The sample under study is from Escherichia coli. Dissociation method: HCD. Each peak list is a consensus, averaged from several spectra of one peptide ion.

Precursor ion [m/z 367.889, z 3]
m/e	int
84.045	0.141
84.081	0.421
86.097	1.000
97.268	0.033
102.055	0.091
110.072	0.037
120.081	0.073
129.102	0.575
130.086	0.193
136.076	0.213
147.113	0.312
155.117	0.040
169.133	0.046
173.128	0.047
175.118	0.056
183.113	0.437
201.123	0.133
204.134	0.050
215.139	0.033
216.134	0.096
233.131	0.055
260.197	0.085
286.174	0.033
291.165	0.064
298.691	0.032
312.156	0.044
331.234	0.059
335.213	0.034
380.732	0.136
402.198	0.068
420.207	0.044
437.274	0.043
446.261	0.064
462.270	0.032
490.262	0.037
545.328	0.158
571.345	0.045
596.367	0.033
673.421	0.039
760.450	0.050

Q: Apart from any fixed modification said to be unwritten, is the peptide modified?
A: No, none to report.

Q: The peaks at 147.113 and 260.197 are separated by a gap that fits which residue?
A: The gap is 113.084, which matches leucine or isoleucine (L/I), residue mass 113.084.

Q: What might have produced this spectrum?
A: EVLSKVDAIK - 99%

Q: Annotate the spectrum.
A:
imm(E-H2O)	84.045
imm(K-NH3)	84.081
imm(L/I)	86.097
a1+	102.055
y1-H2O+	129.102
y1-NH3+	130.086
y1+	147.113
a2+	201.123
internal SK	216.134
y2+	260.197
y3+	331.234
y7++	380.732
y8++	437.274
y4+	446.261
y5+	545.328
y6+	673.421
y7+	760.450

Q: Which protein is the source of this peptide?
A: HTH-type transcriptional regulator CysB (cysB, P0A9F3), residues 72 to 81.

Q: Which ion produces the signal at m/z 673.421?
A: You are looking at y6+ at m/z 673.421, which corresponds to the last 6 residues (KVDAIK), charge 1+.

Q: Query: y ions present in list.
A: y1, y2, y3, y4, y5, y6, y7 and y8.